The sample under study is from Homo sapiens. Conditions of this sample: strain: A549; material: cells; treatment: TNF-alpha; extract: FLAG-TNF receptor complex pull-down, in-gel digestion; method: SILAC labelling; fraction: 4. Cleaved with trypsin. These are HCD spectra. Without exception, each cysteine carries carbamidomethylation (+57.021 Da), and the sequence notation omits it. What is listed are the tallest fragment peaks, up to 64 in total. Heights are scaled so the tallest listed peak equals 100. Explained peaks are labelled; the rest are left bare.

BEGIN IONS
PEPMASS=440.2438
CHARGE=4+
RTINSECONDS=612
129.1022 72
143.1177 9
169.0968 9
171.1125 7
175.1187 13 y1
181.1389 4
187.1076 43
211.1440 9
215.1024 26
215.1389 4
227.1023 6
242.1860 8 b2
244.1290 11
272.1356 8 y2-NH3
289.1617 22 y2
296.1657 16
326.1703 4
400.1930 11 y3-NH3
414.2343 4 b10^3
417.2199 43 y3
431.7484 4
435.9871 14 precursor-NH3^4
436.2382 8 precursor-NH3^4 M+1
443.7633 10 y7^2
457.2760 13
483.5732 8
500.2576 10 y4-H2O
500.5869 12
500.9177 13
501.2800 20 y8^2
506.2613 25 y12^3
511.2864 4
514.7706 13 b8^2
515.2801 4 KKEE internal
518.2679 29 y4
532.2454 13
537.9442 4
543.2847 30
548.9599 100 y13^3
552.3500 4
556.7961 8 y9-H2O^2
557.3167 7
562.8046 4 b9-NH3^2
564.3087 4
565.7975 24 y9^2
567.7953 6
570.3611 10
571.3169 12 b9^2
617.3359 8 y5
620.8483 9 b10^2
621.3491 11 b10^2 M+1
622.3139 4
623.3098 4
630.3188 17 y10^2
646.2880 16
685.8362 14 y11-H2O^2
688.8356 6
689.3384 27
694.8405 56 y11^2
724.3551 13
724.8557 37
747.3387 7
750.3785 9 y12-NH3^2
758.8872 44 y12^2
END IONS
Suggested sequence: LKKEEEDRIVTQNR
Estimated confidence: 0.99
Modified residues: none; Chemical formula: C73H128N24O26; Calculated mass: 1756.9432 Da; Precursor mass error: +1.7 ppm; Intensity explained: 55%; Measured neutral mass: 1756.946 Da